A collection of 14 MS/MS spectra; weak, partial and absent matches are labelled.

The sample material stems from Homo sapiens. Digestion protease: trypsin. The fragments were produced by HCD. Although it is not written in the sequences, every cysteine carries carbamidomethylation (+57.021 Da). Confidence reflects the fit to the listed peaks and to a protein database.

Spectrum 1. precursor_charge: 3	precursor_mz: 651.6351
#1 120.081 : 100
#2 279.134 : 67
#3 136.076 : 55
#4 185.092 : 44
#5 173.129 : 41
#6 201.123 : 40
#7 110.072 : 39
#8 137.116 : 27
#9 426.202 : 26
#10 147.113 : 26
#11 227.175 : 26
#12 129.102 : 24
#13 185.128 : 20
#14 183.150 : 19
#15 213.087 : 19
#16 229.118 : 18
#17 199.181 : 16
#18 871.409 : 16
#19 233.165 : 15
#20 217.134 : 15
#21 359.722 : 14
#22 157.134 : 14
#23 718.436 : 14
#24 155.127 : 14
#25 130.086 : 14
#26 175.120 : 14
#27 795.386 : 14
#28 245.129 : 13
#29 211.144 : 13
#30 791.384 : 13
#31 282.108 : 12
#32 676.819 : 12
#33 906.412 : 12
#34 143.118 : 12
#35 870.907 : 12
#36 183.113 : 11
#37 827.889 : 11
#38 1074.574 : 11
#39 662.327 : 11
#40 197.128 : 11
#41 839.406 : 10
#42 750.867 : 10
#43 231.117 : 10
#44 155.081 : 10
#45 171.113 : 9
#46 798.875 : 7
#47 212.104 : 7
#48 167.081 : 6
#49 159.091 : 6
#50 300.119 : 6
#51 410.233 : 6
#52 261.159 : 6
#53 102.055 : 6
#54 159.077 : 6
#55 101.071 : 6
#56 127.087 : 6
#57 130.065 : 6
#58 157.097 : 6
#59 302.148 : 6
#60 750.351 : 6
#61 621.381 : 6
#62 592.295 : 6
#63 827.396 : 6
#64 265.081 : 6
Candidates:
* DPSGPFLM[+15.9949]SVDHCFSIK (prob. 0.99)
Identified fragments:
imm(H) 110.072
imm(F) 120.081
y(1)-H2O 129.102
y(1)-NH3 130.086
y(1) 147.113
a(2) 185.092
b(2) 213.087
b(3)-H2O 282.108
b(3) 300.119
internal GPF 302.148
y(11)^2+ 676.819
y(12)^2+ 750.351
y(6) 791.384
y(14)-CH4SO^2+ 795.386
y(13)^2+ 798.875
y(14)^2+ 827.396
y(15)^2+ 870.907
y(15)^2+ 13C 871.409
y(7) 906.412

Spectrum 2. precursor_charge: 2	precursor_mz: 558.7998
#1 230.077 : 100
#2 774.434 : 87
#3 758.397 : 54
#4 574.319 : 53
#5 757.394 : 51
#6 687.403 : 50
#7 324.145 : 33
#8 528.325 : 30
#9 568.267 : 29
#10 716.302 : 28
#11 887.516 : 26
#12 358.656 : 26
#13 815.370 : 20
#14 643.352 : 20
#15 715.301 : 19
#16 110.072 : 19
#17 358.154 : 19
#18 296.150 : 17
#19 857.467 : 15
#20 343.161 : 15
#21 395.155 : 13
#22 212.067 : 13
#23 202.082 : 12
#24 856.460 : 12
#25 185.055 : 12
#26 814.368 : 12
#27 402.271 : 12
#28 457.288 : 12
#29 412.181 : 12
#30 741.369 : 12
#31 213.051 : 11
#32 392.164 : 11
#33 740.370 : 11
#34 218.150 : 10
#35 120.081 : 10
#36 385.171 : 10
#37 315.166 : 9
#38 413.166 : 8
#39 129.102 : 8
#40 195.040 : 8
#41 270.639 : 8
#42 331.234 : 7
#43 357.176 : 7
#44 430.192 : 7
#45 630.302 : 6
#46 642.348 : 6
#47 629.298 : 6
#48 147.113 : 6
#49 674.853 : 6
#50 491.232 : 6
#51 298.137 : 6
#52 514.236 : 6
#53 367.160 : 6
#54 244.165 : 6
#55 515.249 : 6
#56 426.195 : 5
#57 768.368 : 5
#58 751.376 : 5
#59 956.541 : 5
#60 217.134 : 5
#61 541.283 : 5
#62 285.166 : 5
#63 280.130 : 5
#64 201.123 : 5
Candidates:
* N[+0.9840]NLSLGDALAK (prob. 0.50)
* NN[+0.9840]LSLGDALAK (prob. 0.45)
Identified fragments, taking the likeliest candidate:
y(1)-H2O 129.102
y(1) 147.113
y(2)-NH3 201.123
a(2) 202.082
b(2)-H2O 212.067
b(2)-NH3 213.051
y(2) 218.150
b(2) 230.077
a(3) 315.166
y(3) 331.234
b(3) 343.161
internal LGDA 357.176
y(4) 402.271
b(4)-H2O 412.181
b(4)-NH3 413.166
b(4) 430.192
y(6) 574.319
y(7) 687.403
y(8) 774.434
y(9) 887.516

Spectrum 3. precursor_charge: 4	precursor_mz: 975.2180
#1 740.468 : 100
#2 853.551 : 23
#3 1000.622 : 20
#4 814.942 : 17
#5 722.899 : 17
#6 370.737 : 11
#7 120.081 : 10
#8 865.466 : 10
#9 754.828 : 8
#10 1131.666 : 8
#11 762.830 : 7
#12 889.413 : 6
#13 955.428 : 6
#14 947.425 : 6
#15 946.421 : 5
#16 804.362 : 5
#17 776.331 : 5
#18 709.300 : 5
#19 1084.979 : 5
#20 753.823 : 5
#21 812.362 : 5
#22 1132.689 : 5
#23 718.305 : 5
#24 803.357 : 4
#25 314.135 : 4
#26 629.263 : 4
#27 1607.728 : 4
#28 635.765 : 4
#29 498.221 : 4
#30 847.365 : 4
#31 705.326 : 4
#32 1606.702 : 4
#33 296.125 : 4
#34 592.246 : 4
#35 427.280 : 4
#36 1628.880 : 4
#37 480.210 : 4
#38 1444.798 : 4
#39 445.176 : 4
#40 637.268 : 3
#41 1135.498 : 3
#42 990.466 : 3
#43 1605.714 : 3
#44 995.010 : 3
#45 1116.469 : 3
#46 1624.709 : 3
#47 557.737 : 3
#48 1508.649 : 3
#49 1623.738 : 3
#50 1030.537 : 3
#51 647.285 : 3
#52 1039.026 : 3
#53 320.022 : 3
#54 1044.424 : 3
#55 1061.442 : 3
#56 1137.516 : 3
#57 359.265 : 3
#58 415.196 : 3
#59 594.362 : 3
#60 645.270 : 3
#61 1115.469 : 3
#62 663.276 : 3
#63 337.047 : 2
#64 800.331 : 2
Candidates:
* M[+15.9949]LDNFYNFASSFAVSQAQMTPSPSEMFIPANVVLK (prob. 0.90)
Identified fragments:
imm(F) 120.081
internal PSE-H2O 296.125
internal PSE 314.135
y(3) 359.265
y(7)^2+ 370.737
internal SQAQ 415.196
y(8)^2+ 427.280
internal PSEM 445.176
internal PSPSE 498.221
internal PSEMF 592.246
internal PANVVL 594.362
internal PSPSEM 629.263
b(5) 637.268
internal PSEMFI 705.326
y(13)^2+ 722.899
y(7) 740.468
b(6) 800.331
y(15)^2+ 814.942
y(8) 853.551
y(16)^2+ 865.466
y(18)^2+ 995.010
y(9) 1000.622
y(19)^2+ 1030.537
b(8)-NH3 1044.424
b(8) 1061.442
y(10) 1131.666
y(13) 1444.798
b(14)-H2O 1605.714
b(14)-NH3 1606.702
b(14) 1623.738
y(15) 1628.880

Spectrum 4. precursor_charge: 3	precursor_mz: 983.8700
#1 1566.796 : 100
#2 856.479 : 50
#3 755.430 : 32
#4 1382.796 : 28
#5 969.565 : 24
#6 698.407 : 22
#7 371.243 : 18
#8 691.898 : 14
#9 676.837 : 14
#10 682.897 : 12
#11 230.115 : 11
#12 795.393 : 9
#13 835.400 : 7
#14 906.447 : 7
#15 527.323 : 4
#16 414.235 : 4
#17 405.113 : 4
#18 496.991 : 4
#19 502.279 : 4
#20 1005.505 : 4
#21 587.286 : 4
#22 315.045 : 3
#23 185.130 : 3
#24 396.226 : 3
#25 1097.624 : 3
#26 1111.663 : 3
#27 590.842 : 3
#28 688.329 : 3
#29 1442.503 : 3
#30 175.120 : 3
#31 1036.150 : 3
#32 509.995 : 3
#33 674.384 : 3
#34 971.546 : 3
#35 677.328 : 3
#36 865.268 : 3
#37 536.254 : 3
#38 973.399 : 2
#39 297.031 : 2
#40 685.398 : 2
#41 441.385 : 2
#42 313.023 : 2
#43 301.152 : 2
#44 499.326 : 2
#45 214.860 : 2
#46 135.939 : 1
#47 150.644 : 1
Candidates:
* [+42.0106]-PSAPKKGDSSAEELKLATQLTGPVMPVR (prob. 0.90)
Identified fragments:
y(1) 175.120
internal LA 185.130
internal TQ 230.115
internal KGD 301.152
y(3) 371.243
y(13)-H2O^2+ 682.897
y(13)^2+ 691.898
y(6) 698.407
y(7) 755.430
y(8) 856.479
y(9) 969.565
y(10) 1097.624
y(13) 1382.796

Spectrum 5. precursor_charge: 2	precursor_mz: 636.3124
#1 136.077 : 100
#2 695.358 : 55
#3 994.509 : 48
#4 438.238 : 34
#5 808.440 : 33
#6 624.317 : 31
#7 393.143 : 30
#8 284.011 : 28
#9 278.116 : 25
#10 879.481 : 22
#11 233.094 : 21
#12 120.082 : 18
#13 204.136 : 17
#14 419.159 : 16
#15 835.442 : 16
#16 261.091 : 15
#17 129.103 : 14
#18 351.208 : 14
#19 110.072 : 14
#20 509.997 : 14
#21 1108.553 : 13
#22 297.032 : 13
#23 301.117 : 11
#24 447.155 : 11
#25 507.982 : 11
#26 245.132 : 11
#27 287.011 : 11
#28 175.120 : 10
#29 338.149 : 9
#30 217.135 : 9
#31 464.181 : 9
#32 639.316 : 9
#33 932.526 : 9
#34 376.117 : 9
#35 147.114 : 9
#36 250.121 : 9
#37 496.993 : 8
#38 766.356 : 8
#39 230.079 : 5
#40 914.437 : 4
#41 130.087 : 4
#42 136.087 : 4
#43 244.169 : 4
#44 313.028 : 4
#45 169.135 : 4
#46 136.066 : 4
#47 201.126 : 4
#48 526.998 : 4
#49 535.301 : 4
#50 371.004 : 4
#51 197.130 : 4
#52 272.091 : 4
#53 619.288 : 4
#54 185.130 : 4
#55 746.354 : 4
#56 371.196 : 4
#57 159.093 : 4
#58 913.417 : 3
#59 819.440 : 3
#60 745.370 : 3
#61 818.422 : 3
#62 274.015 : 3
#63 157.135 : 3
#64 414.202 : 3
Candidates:
* YNDALAWSFGK (prob. 0.99)
Identified fragments:
imm(F) 120.082
y(1)-H2O 129.103
y(1)-NH3 130.087
imm(Y) 136.077
y(1) 147.114
internal AL-CO 157.135
imm(W) 159.093
internal AL 185.130
y(2) 204.136
internal ND 230.079
a(2) 250.121
b(2)-NH3 261.091
b(2) 278.116
internal NDA 301.117
y(3) 351.208
internal DALA 371.196
b(3)-NH3 376.117
b(3) 393.143
internal NDAL 414.202
y(4) 438.238
b(4)-NH3 447.155
b(4) 464.181
y(5) 624.317
y(6) 695.358
y(7) 808.440
y(8) 879.481
y(9) 994.509
y(10) 1108.553

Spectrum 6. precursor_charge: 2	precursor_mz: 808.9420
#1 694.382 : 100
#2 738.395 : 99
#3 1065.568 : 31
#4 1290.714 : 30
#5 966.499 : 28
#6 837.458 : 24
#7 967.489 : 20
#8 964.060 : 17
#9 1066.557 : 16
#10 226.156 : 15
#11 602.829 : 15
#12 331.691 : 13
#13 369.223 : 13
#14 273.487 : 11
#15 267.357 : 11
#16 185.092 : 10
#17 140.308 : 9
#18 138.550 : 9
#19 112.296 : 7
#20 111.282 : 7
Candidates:
* AASPPKVEVPSANPPR (prob. 0.90)
Identified fragments:
internal SP 185.092
internal PK 226.156
y(3) 369.223
y(13)^2+ 694.382
y(7) 738.395
y(8) 837.458
y(9) 966.499
y(10) 1065.568
y(12) 1290.714

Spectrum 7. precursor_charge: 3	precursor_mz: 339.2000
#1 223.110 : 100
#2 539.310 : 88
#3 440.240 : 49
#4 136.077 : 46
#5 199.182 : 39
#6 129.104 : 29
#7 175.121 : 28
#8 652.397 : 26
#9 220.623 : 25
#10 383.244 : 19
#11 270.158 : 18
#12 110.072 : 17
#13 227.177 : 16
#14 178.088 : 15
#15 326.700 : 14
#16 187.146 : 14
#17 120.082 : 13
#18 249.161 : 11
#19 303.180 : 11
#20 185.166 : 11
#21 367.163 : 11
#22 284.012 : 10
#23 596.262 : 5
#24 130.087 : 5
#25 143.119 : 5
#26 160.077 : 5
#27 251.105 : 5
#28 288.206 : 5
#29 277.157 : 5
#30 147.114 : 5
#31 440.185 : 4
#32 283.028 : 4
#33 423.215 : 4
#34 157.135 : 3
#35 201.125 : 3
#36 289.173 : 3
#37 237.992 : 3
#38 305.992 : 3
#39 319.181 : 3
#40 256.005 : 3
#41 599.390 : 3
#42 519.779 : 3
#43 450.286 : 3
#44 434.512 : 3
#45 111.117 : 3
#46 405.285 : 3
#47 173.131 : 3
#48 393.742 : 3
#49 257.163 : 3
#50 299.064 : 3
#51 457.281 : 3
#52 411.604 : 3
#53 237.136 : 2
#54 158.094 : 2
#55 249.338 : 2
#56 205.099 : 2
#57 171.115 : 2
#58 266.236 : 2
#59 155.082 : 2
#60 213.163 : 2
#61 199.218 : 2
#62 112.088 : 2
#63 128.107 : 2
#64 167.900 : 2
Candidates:
* SYLIVHQR (prob. 0.85)
* another sequence or form (prob. 0.15)
Identified fragments:
imm(H) 110.072
imm(R-NH3) 112.088
imm(Y) 136.077
y(1)-NH3 158.094
y(1) 175.121
internal IV-CO 185.166
internal LI-CO 199.182
internal IV 213.163
y(3)^2+ 220.623
a(2) 223.110
internal LI 227.177
internal VH 237.136
internal YL-CO 249.161
b(2) 251.105
y(4)^2+ 270.158
internal YL 277.157
y(2) 303.180
y(5)^2+ 326.700
y(6)^2+ 383.244
y(3)-NH3 423.215
y(3) 440.240
y(4) 539.310
y(5) 652.397

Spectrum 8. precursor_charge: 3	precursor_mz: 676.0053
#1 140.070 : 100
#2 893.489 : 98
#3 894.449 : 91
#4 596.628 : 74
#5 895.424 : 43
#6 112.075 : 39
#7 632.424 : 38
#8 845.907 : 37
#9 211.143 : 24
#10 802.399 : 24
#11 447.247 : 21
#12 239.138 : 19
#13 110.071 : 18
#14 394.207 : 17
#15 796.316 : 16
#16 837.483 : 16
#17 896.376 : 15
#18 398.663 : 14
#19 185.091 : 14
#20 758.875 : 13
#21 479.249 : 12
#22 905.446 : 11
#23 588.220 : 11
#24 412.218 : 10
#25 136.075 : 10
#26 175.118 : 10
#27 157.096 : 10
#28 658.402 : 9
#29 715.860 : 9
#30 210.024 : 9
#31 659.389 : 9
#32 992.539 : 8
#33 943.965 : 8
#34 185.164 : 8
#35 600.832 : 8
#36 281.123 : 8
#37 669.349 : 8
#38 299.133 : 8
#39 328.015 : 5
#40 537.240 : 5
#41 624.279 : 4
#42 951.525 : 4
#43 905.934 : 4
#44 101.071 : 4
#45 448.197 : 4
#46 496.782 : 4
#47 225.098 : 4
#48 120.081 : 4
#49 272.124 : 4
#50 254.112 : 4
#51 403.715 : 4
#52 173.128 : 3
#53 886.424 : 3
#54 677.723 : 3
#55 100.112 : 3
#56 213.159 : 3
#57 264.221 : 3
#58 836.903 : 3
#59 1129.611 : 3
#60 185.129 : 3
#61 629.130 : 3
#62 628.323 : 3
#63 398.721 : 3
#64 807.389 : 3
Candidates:
* [+42.0106]-PVPSSSGGDAHVPHGSQVIR (prob. 0.99)
Identified fragments:
imm(Q) 101.071
imm(H) 110.071
a(1) 112.075
b(1) 140.070
internal PS-CO 157.096
y(1) 175.118
internal PS 185.091
internal VI-CO 185.164
a(2) 211.143
internal VI 213.159
b(2) 239.138
internal PSS-H2O 254.112
internal PSS 272.124
y(7)^2+ 398.721
y(8)^2+ 447.247
y(9)^2+ 496.782
y(18)^3+ 596.628
y(11)^2+ 600.832
y(6) 659.389
y(15)^2+ 758.875
y(16)^2+ 802.399
y(17)-H2O^2+ 836.903
y(17)^2+ 845.907
y(8) 893.489
y(18)^2+ 894.449
y(19)^2+ 943.965
y(9) 992.539
y(10) 1129.611

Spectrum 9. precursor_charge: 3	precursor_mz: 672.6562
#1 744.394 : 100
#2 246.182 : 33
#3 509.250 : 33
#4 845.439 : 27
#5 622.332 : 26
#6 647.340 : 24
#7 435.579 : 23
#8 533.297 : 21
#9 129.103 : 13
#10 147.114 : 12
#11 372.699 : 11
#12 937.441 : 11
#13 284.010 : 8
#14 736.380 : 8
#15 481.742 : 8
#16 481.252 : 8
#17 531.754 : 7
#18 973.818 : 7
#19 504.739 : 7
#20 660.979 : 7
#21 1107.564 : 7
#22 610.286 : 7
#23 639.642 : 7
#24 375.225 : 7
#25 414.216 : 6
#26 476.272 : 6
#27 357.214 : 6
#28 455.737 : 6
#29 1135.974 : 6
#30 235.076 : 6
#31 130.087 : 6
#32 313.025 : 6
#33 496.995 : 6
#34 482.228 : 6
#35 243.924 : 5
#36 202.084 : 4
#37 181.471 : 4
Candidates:
* LGNSHINSNSM[+15.9949]TPNGTEVK (prob. 0.99)
Identified fragments:
y(1)-H2O 129.103
y(1)-NH3 130.087
y(1) 147.114
internal NS 202.084
internal SM[+15.9949] 235.076
y(2) 246.182
y(3)-H2O 357.214
y(7)^2+ 372.699
y(3) 375.225
y(8)-H2O^2+ 414.216
y(4) 476.272
a(5) 481.252
b(5) 509.250
y(5) 533.297
b(6) 622.332
y(6) 647.340
b(7) 736.380
y(7) 744.394
y(8) 845.439
b(9) 937.441

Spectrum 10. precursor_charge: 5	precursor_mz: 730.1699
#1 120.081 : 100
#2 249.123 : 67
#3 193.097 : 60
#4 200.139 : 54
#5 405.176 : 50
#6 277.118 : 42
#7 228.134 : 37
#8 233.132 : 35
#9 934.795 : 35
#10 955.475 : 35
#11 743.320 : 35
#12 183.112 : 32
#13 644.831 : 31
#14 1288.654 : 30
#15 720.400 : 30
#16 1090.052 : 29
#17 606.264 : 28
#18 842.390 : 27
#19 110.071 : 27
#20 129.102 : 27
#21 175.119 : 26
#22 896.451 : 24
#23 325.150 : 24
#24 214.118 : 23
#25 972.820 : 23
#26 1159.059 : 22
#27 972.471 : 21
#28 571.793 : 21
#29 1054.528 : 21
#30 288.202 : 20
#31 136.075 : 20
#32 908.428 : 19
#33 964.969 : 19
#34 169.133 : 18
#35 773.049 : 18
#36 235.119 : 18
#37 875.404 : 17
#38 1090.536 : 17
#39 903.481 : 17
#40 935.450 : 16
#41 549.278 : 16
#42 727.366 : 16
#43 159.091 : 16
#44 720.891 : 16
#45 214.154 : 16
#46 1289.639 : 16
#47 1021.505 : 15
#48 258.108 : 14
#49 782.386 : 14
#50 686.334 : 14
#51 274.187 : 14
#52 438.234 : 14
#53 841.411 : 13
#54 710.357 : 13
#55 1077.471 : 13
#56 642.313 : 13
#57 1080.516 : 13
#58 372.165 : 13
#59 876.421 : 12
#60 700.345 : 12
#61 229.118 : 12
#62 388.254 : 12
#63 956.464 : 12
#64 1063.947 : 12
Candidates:
* FEQVNLLDSNAVHHIIHDFQPHVIVHCAAER at M+1 (prob. 0.90)
Identified fragments:
imm(H) 110.071
imm(F) 120.081
y(1) 175.119
internal QV-CO 200.139
internal VN 214.118
internal QV 228.134
internal LD 229.118
internal PH 235.119
a(2) 249.123
internal EQ 258.108
b(2) 277.118
y(6)^2+ 372.165
b(3) 405.176
y(5) 606.264
y(11)^2+ 644.831
y(12)-NH3^2+ 700.345
y(6) 743.320
y(13)^2+ 782.386
y(7) 842.390
y(23)^3+ 896.451
y(15)^2+ 908.428
y(24)^3+ 934.795
y(8) 955.475
y(16)-NH3^2+ 956.464
y(16)^2+ 964.969
y(25)^3+ 972.471
y(17)^2+ 1021.505
y(9) 1054.528
y(18)^2+ 1090.052
y(11) 1288.654

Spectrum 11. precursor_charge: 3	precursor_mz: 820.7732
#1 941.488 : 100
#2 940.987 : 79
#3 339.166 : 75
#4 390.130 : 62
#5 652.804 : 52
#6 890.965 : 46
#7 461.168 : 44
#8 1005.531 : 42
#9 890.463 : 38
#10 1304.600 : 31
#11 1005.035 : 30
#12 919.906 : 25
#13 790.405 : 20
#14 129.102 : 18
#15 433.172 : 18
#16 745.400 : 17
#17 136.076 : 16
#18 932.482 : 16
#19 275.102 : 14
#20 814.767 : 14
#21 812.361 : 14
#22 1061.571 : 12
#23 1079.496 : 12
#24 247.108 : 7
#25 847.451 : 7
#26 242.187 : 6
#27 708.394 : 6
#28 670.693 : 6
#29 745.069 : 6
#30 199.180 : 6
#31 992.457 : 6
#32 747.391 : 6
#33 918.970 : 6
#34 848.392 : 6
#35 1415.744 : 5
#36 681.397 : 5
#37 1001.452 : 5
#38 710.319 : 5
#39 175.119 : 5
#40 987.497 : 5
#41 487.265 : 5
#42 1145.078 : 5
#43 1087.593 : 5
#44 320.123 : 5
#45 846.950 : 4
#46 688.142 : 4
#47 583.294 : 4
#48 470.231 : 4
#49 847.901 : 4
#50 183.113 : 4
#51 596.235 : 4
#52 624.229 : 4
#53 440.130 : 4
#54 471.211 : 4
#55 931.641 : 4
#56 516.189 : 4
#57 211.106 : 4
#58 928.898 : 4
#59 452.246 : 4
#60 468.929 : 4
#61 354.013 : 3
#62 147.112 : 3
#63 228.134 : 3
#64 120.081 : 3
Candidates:
* [-17.0265]-QVQLKTSISSQYVIRMQPTNR (prob. 0.90)
Identified fragments:
imm(Y) 136.076
y(1) 175.119
a(2) 183.113
b(2) 211.106
b(3) 339.166
b(4) 452.246
y(4)-NH3 470.231
y(4) 487.265
b(6) 681.397
y(13)^2+ 790.405
p-H2O^3+ 814.767
y(14)^2+ 846.950
y(14)^2+ 13C 847.451
y(15)^2+ 890.463
y(15)^2+ 13C 890.965
y(16)-NH3^2+ 932.482
y(16)^2+ 940.987
y(16)^2+ 13C 941.488
y(17)^2+ 1005.035
y(17)^2+ 13C 1005.531
y(18)^2+ 1061.571

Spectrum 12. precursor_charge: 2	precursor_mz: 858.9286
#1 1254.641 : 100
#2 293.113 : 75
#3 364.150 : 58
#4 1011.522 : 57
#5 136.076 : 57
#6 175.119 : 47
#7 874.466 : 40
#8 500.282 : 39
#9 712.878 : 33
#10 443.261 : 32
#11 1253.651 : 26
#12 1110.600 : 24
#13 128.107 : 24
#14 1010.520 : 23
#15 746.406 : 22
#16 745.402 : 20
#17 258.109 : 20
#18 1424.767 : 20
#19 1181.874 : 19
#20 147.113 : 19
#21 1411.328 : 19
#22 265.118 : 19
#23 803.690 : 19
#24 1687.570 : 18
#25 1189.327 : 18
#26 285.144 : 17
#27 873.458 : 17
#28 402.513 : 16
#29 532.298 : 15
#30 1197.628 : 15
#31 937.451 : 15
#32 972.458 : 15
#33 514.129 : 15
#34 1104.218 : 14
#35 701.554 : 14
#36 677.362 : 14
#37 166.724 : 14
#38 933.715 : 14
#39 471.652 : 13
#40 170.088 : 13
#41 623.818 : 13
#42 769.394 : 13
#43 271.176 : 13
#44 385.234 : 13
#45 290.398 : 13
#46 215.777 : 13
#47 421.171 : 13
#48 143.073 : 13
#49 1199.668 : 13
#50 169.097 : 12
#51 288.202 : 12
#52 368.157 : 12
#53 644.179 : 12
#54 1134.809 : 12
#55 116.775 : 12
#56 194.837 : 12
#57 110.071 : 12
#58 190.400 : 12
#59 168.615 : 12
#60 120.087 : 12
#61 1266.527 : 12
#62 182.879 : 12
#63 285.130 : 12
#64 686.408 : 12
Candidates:
* YEAVGSVHQAWEAIR at M+1 (prob. 0.90)
Identified fragments:
imm(H) 110.071
imm(Y) 136.076
y(1) 175.119
a(2) 265.118
y(2)-NH3 271.176
y(2) 288.202
b(2) 293.113
b(3) 364.150
y(6) 745.402
y(6) 13C 746.406
y(7) 873.458
y(7) 13C 874.466
y(8) 1010.520
y(8) 13C 1011.522
y(11) 1253.651

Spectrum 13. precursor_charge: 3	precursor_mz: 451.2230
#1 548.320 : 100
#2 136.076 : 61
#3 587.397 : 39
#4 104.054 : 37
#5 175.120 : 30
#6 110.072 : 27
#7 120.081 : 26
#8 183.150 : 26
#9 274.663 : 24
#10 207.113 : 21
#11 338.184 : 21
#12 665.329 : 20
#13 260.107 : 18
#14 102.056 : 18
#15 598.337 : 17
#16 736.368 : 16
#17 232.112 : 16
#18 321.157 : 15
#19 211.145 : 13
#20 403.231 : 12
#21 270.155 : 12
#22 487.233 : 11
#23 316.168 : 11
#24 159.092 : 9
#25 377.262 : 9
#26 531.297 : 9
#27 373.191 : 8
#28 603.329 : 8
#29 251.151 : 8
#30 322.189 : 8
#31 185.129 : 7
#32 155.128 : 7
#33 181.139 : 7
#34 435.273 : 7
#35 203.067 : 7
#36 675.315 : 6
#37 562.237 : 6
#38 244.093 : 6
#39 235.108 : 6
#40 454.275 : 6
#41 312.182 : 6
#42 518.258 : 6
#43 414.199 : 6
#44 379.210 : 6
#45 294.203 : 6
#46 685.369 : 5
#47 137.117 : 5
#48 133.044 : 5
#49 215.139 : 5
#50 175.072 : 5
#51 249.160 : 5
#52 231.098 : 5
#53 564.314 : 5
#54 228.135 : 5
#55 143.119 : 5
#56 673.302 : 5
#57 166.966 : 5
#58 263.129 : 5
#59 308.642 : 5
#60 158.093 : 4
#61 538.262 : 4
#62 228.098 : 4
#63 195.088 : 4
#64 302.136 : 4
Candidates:
* CVLNEGMPIYR (prob. 0.99)
Identified fragments:
imm(E) 102.056
imm(M) 104.054
a(1) 133.044
imm(Y) 136.076
y(1)-NH3 158.093
y(1) 175.120
internal PI-CO 183.150
internal PI 211.145
internal LN 228.135
a(2) 232.112
internal NE 244.093
b(2) 260.107
y(4)^2+ 274.663
y(2)-NH3 321.157
y(2) 338.184
b(3) 373.191
internal LNEG 414.199
b(4) 487.233
y(4)-NH3 531.297
y(9)-NH3^2+ 538.262
y(4) 548.320
b(6) 673.302

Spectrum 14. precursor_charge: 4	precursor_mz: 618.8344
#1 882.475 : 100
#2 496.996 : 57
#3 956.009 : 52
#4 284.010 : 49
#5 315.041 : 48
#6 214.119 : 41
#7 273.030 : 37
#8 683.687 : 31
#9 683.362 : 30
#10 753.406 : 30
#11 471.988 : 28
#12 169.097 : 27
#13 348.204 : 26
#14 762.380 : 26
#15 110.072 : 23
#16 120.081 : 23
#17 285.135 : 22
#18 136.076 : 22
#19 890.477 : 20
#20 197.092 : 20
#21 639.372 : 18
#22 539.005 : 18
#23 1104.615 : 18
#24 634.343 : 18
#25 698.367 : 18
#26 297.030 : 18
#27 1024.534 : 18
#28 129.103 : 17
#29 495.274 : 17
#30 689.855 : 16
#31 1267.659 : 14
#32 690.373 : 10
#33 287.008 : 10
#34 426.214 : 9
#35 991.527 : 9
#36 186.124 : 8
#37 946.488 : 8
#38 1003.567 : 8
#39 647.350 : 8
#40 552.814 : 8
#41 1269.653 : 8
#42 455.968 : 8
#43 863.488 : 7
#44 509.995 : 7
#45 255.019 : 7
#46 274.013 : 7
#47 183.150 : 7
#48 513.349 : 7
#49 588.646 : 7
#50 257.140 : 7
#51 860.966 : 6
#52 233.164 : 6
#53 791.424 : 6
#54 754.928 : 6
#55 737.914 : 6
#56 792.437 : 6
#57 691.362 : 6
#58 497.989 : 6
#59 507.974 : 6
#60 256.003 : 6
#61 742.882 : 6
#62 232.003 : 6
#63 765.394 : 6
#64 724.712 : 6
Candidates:
* VNPLHFPSALQYTLKDEVMLR at M+1 (prob. 0.90)
Identified fragments:
imm(H) 110.072
imm(F) 120.081
imm(Y) 136.076
a(2) 186.124
b(2)-NH3 197.092
b(2) 214.119
internal HF-CO 257.140
internal HF 285.135
internal PLH 348.204
internal PLHF 495.274
y(9)^2+ 552.814
y(15)^3+ 588.646
y(10)^2+ 634.343
y(5) 647.350
y(17)^3+ 683.362
y(11)-NH3^2+ 689.855
b(6)-H2O 690.373
b(6)-NH3 691.362
y(11)^2+ 698.367
y(19)^3+ 753.406
y(6) 762.380
b(14)^2+ 791.424
y(15)^2+ 882.475
y(7) 890.477
b(9)-NH3 946.488
y(16)^2+ 956.009
y(8) 1003.567
y(17)^2+ 1024.534
y(9) 1104.615
y(10) 1267.659